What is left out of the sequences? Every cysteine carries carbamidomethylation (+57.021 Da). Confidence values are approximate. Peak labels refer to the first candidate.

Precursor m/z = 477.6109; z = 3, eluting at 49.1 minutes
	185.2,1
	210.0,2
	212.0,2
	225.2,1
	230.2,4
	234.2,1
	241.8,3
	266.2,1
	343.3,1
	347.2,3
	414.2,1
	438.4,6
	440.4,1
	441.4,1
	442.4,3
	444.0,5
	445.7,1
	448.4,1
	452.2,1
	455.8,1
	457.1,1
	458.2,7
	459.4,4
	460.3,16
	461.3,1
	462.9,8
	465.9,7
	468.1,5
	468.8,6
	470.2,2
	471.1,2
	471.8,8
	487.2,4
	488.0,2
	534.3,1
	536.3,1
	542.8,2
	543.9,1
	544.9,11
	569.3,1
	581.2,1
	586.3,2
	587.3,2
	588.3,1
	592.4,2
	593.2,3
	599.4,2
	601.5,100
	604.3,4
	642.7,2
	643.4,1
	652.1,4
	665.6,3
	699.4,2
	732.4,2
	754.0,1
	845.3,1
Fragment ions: b2 = 230.2 | y3 = 347.2 | precursor-H2O 3+ = 471.8 | y8 2+ = 487.2 | b9 2+ = 542.8 | y9 2+ = 544.9 | y5-NH3 = 587.3 | y5-NH3 M+1 = 588.3 | b10 2+ = 599.4 | y10 2+ = 601.5 | y5 = 604.3 | y11 2+ = 665.6
Sequence: TKIDQLKQELSK
Confidence in the match: 99%
PTMs: none; Calculated mass: 1429.8140 Da; Mass error: -2.2 ppm; Explained intensity: 55%

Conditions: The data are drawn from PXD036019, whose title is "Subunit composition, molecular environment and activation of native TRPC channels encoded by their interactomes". The study's record names Mus musculus and Rattus norvegicus. Sample conditions: material: brain plasma membrane-enriched fraction; extract: solubilised in ComplexioLyte CL-91. The peptides come from proteins digested with trypsin. Fragments were measured at unit resolution, so match them within 0.5 m/z.